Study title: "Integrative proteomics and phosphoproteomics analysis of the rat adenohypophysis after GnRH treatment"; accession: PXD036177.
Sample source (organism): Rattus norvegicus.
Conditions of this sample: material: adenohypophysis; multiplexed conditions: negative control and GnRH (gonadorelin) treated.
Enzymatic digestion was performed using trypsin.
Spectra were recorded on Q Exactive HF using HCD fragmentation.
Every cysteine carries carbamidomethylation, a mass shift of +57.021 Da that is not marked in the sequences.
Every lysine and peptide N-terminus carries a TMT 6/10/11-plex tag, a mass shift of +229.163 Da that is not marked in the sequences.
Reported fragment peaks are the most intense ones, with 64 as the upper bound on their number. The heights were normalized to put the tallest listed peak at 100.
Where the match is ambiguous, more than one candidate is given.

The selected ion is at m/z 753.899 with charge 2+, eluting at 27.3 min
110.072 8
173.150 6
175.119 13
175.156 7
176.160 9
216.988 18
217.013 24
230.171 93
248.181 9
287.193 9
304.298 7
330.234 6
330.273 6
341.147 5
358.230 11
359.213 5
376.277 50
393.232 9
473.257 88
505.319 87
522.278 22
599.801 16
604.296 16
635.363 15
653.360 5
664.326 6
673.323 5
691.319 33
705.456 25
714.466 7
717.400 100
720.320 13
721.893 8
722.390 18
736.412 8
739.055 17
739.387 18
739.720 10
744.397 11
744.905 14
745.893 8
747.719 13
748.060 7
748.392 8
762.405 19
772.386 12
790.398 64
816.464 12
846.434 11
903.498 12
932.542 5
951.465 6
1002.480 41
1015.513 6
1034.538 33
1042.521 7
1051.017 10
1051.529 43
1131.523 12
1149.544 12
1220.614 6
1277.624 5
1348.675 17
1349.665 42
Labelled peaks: 376.277 [y1 +K], 505.319 [y2 +E], 717.400 [y4 +PD], 816.464 [y5 +V], 903.498 [y6 +S], 1034.538 [y7 +M], 1220.614 [y9 +AD], 287.193 [b1 +G], 358.230 [b2 +A], 473.257 [b3 +D], 604.296 [b4 +M], 691.319 [b5 +S], 790.398 [b6 +V], 1002.480 [b8 +PD], 1131.523 [b9 +E], 673.323 [b5-H2O], 772.386 [b6-H2O], 330.234 [a2], 762.405 [a6], 230.171 [tag ion]
Best candidate: GADMSVPDEK
Estimated confidence: confident
Chemical formula: C58[13C]8H109N13[15N]2O22S
Matched intensity: 57%
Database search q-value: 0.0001
Order taken from the database: P7-D8